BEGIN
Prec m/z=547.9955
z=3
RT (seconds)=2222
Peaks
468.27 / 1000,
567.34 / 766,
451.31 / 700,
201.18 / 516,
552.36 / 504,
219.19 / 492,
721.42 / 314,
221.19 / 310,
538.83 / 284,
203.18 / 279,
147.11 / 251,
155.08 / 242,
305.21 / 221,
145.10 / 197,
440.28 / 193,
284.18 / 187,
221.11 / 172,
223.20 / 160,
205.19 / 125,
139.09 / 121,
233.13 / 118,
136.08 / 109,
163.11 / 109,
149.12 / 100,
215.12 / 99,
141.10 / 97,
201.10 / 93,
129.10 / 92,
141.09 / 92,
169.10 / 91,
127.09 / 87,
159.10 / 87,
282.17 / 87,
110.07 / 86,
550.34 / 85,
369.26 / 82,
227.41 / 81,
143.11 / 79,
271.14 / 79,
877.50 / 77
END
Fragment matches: 451.31 y1, 552.36 y2, 468.27 b1, 567.34 b2, 721.42 b4, 877.50 b6, 440.28 a1, 127.09 internal PG-CO, 155.08 internal PG, 271.14 internal VGN, 136.08 imm. Y, 305.21 whole tag
Possible identities:
* [iTRAQ8plex]-YVPGVGNVTK[iTRAQ8plex], probability 0.99
Molecular formula: C61[13C]14H124N18[15N]2O20; Monoisotopic mass: 1640.9711 Da; Error: -3.9 ppm; Backbone bonds with an ion: 6 of 9; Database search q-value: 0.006; Observed mass: 1640.965 Da

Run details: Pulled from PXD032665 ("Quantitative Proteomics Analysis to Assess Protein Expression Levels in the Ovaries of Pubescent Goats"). Sample from Capra hircus. Recorded for this sample: strain: Anhui white goat; material: ovary; itraq mix: prepubertal and pubertal ovaries. Protease: trypsin. Acquired on Q Exactive HF.